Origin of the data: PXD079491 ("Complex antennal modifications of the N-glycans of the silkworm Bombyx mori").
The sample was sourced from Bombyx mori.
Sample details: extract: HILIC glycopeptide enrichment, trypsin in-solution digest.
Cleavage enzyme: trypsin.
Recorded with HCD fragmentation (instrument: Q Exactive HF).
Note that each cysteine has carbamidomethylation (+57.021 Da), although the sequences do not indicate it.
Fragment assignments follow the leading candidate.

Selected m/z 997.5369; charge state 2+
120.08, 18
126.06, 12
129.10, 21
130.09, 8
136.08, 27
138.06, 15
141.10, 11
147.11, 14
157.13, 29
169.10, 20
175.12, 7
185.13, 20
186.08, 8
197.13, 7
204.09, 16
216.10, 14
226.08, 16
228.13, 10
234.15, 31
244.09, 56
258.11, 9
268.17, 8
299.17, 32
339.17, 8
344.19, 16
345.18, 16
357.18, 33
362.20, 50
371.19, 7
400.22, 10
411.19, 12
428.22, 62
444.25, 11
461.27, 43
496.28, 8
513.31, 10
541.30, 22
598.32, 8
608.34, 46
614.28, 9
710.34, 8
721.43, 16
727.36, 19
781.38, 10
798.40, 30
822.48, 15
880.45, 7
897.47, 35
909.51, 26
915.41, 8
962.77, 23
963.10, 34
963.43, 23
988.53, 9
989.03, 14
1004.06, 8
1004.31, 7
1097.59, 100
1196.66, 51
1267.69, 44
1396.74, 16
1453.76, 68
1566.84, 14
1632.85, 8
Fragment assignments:
1097.59,y10
1453.76,y14
428.22,b4
244.09,int. NE
1196.66,y11
362.20,y3
608.34,y5
1267.69,y12
461.27,y4
897.47,b9
357.18,int. INE
299.17,b3
234.15,y2
798.40,b8
157.13,a2
909.51,y8
541.30,b5
129.10,y1-H2O
185.13,b2
727.36,b7
120.08,immonium F
226.08,int. NE-H2O
721.43,y6
1396.74,y13
345.18,y3-NH3
344.19,y3-H2O
822.48,y7
216.10,int. QS
989.03,precursor-H2O(2+) M+1
1566.84,y15
147.11,y1
411.19,b4-NH3
444.25,y4-NH3
400.22,a4
513.31,a5
228.13,int. IN
781.38,b8-NH3
258.11,int. GEA
988.53,precursor-H2O(2+)
1632.85,b16
710.34,b7-NH3
339.17,int. INE-H2O
598.32,b6
130.09,y1-NH3
880.45,b9-NH3
371.19,int. LGEA
Matches:
- AINELGEAVTSSTLFVQSK, 0.99
Modifications: none
Formula: C87H144N22O31
Theoretical neutral mass: 1993.0368 Da
Error: +11.3 ppm
Explained intensity: 82%
Cleavages seen: 16 of 18
From protein: KETTIN (Bmkettin, Q8T103)
Protein's organism: Bombyx mori